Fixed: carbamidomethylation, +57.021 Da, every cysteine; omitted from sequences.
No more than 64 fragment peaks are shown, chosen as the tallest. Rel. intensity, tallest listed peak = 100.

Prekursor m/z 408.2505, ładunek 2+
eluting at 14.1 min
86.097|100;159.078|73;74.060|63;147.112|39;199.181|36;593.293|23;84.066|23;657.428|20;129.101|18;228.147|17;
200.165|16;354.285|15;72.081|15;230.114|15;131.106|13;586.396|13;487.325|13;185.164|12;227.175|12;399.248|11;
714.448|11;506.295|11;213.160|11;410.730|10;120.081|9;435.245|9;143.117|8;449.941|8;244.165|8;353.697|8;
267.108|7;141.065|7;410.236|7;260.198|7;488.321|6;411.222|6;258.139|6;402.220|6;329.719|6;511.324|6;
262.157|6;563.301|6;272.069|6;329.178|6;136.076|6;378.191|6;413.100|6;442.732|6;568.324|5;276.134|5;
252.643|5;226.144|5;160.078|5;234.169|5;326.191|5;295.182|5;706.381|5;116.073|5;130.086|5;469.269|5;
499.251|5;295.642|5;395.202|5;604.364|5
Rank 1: TGAVINIK [0.99]
Theoretical neutral mass: 814.4913 Da
Error: -5.9 ppm
Matched intensity: 54%
Backbone bonds with an ion: 6 of 7
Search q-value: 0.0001
Protein match: 2-dehydro-3-deoxyphosphooctonate aldolase (kdsA, A0ABR6VB92)
Taxon: Pseudomonas taiwanensis
Measured neutral mass: 814.486 Da
Residues the ladder does not order: I5-N6
Interpreted peaks: y1 +K 147.112 | y2 +I 260.198 | y4 +IN 487.325 | y4++ 244.165 | y5 +V 586.396 | y6 +A 657.428 | y7 +G 714.448 | b2 +TG 159.078 | b3 +A 230.114 | b4 +V 329.178 | y1-H2O 129.101 | y1-NH3 130.086 | b2-H2O 141.065 | a1 74.060 | precursor-H2O++ 399.248 | internal VI-CO 185.164 | internal VI 213.160 | imm V 72.081 | imm L/I 86.097

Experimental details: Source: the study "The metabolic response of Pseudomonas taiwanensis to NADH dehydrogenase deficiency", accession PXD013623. The sample derives from Pseudomonas taiwanensis. The sample: strain: VLB120; material: cells. Protein cleavage by trypsin. The data come from 6550 iFunnel Q-TOF LC/MS.